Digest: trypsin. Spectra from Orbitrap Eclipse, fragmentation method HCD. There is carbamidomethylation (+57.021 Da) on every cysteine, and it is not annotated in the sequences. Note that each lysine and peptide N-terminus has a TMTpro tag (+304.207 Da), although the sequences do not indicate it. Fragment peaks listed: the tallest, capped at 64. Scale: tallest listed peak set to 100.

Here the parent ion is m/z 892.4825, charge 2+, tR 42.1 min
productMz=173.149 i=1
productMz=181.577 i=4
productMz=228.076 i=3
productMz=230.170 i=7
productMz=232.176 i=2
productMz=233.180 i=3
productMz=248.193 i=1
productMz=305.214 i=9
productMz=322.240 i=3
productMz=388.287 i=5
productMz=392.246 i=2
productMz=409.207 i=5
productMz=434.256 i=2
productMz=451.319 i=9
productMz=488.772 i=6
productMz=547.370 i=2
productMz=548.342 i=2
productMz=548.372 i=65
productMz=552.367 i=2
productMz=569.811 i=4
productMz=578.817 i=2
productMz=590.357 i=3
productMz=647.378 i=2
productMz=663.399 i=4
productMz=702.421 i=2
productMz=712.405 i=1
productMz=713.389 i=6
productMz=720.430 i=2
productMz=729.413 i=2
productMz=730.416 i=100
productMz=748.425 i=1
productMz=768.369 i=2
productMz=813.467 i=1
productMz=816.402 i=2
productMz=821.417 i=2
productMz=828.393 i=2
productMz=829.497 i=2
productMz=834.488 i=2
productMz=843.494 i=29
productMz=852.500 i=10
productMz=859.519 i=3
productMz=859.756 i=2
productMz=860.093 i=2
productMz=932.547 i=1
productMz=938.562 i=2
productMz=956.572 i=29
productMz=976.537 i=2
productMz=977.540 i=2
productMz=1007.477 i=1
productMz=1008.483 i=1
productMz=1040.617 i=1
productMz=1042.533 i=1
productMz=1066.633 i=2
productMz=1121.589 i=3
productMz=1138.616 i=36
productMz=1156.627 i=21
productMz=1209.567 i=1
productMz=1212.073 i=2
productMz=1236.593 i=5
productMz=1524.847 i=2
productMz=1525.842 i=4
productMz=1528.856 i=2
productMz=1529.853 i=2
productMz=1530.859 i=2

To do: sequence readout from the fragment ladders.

At charge 2+, a precursor m/z of 892.4825 gives a neutral mass of 1782.950 Da.

y-ion ladder, read starting at the C-terminus, from H2O plus a proton (19.018):
y1 451.319: +432.301 = K(+304.21)
y2 548.372: +97.053 = P
y3 663.399: +115.027 = D
y5 859.519: +196.120 = possibly P + V (order not shown)
y6 956.572: +97.053 = P
From the last y ion to the intact peptide (MH+): 827.39 = residues not identified by this step

Reading the b ions from the N-terminus, with a proton (1.007) as the start:
b1 434.256: +433.249 = E with the terminal +304.21
b2 590.357: +156.101 = R
b3 647.378: +57.021 = G
b4 828.393: +181.015 = T(+79.97)
b 1236.593: +408.200 = residues not identified by this step
Gap between the last b ion and the whole peptide (MH+, less water): 529.35 = possibly K(+304.21) + P (order not shown)

So far the sequence reads ERGT(ph)P[gap 196.120]DPK, with masses in place of the unread parts.

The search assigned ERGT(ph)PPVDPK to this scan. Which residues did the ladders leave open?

196.120 = PV (calculated 196.121)
Its calculated mass is 1782.953 Da, and the precursor gives 1782.950.

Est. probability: 0.99
Ion assignments:
451.32	y1 +K
548.37	y2 +P
663.40	y3 +D
859.52	y5 +PV
956.57	y6 +P
434.26	b1 +E
590.36	b2 +R
647.38	b3 +G
828.39	b4 +T(ph)
1236.59	b8
938.56	y6-H2O
730.42	b4-H3PO4
1138.62	b8-H3PO4
569.81	b8-H3PO4++
843.49	p-H3PO4++
409.21	internal PPVD
305.21	cleaved tag